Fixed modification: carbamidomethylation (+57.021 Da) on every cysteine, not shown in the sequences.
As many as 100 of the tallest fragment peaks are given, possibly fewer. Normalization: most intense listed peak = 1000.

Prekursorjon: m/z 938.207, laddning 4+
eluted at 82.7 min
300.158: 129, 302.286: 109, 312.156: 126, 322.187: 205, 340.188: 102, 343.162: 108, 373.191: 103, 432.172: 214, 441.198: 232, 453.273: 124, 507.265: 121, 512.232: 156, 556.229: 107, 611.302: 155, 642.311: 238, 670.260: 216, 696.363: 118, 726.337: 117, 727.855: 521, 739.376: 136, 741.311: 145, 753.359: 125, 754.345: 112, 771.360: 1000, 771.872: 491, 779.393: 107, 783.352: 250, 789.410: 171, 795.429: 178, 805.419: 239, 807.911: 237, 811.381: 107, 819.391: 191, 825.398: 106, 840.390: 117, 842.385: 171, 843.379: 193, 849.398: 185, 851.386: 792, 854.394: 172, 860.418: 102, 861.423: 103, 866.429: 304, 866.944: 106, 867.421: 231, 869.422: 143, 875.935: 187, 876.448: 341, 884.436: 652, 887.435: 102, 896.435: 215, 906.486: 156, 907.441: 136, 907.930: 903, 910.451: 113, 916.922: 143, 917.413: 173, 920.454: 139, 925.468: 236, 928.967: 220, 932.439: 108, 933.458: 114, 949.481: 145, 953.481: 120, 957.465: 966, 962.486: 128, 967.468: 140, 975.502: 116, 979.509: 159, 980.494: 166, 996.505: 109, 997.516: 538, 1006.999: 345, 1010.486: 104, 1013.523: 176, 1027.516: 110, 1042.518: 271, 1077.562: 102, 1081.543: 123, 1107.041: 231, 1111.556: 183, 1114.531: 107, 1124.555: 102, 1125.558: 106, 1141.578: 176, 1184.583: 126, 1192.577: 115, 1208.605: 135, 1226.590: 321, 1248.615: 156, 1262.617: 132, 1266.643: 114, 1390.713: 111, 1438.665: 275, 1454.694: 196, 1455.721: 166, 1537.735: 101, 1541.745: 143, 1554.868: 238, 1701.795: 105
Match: TTNDPIELINDPDVEAVVICSPTDQHAGQIM(+15.99)AAAK - high, 99%
Mods: oxidation on M31
Calculated monoisotopic mass: 3748.7924 Da
Matched intensity: 61%
Backbone bonds with an ion: 21 of 34
Measured neutral mass: 3748.799 Da
Order taken from the database: T1-D4, P5-I6, P12-D13, P22-D24, G28-I30, M31-K35
Annotation: int VEA (300.16) | int PDV (312.16) | int PIE (340.19) | int IND (343.16) | int VIC (373.19) | b4 (432.17) | int PDVE (441.20) | int PIEL (453.27) | y5 (507.27) | int PDVEA (512.23) | int PDVEAV (611.30) | b6 (642.31) | y14^2 (727.86) | b7 (771.36) | y8 (805.42) | y16-CH4SO^2 (819.39) | y16-H2O^2 (842.39) | y16^2 (851.39) | b8-H2O (866.43) | b8-NH3 (867.42) | y17-CH4SO^2 (875.94) | y9 (876.45) | b8 (884.44) | y17^2 (907.93) | y18-CH4SO^2 (925.47) | y18^2 (957.47) | b9-H2O (979.51) | b9-NH3 (980.49) | y10-NH3 (996.51) | b9 (997.52) | y19^2 (1007.00) | y10 (1013.52) | y20^2 (1042.52) | y21^2 (1107.04) | b10 (1111.56) | y11-NH3 (1124.56) | y11-NH3 isotope (1125.56) | y11 (1141.58) | b11 (1226.59) | y24^2 (1262.62) | y14-CH4SO (1390.71) | b13 (1438.67) | y14 (1454.69) | b14 (1537.74) | y15 (1541.75) | y16 (1701.80)

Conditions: Biological source: Ectocarpus siliculosus. Sample conditions: strain: Ec32; material: histones from isolated nuclei; extract: acid-extracted histones, SDS-PAGE gel band, protease digest. Digestion: trypsin. Acquired on Q Exactive HF-X with HCD.